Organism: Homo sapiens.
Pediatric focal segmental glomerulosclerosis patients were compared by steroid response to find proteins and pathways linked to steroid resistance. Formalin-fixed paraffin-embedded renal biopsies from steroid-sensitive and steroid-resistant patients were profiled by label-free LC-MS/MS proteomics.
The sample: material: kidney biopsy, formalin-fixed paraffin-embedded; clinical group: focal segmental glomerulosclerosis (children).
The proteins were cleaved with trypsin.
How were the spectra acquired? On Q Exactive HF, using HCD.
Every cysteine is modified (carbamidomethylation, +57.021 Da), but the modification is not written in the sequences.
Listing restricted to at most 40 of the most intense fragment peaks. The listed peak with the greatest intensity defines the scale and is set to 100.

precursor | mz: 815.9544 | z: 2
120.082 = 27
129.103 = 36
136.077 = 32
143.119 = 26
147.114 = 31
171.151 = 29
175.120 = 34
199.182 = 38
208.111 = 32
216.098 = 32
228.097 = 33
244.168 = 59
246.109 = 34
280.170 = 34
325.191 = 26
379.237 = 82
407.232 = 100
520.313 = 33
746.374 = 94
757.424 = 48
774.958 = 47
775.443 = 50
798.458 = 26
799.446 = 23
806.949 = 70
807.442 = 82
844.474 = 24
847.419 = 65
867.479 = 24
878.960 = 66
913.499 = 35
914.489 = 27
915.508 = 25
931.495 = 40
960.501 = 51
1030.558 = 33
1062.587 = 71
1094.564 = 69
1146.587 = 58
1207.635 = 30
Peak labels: 407.232 b(4)-17, 807.442 prec-17^2, 806.949 prec-18^2, 1094.564 y(10), 244.168 y(2), 757.424 y(7), 931.495 y(9), 129.103 y(1)-18, 913.499 y(9)-18, 1030.558 y(10)-64, 520.313 b(5)-17, 136.077 Y immonium, 208.111 b(2)-18, 147.114 y(1), 1207.635 y(11), 914.489 y(9)-17, 325.191 b(3), 844.474 y(8)
Top candidate: QPVVIYSSPGVM[Oxidation]LPK
Match probability: 99%
Could also be: nothing close
Molecular formula: C75H123N17O21S | Monoisotopic mass: 1629.8800 Da | Intensity explained: 45% | Protein: Carnitine O-acetyltransferase (CRAT, P43155) | Protein's organism: Homo sapiens | Measured neutral mass: 1629.894 Da | Residues whose order the peaks leave open: Q1-V3, P9-L13
Likely also present: SSALQWLTPEQTSGK (2+), giving 246.109 b(3), 746.374 y(7), 847.419 y(8), 960.501 y(9), 1146.587 y(10)